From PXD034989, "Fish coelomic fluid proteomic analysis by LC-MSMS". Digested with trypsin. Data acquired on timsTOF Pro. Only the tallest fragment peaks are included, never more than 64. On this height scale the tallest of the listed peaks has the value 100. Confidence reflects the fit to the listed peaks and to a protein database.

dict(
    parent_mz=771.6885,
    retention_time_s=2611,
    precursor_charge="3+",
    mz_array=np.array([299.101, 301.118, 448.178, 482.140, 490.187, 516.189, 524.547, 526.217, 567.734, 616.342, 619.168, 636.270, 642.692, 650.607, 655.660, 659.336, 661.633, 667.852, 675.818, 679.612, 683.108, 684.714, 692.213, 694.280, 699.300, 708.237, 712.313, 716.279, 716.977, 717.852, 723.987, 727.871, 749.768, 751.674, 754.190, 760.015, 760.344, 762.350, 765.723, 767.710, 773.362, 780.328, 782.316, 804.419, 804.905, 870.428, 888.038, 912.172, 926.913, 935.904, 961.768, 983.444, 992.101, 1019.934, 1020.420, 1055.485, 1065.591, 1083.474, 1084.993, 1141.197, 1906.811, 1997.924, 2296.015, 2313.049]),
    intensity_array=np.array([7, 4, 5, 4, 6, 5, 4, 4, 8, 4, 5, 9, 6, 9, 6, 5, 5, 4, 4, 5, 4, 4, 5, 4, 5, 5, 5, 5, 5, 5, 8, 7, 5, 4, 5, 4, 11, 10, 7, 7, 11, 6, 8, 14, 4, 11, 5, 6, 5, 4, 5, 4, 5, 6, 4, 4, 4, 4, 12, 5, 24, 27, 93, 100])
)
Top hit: WEEEMHHSLKDSPGNEFLK [0.90]
Molecular formula: C102H149N27O33S
Matched intensity: 35%
Bond coverage: 6 of 18
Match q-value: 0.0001
Observed mass: 2312.044 Da
Stretches of unproven order: W1-E2, S8-S12, P13-E16, F17-K19
Interpreted peaks: {"b7++": 490.187, "y12-NH3++": 659.336, "y12++": 667.852, "y13-NH3++": 727.871, "y7": 804.419, "y14++": 804.905, "y15++": 870.428, "y18-NH3++": 1055.485, "b16": 1906.811, "y17": 1997.924, "prec": 2313.049}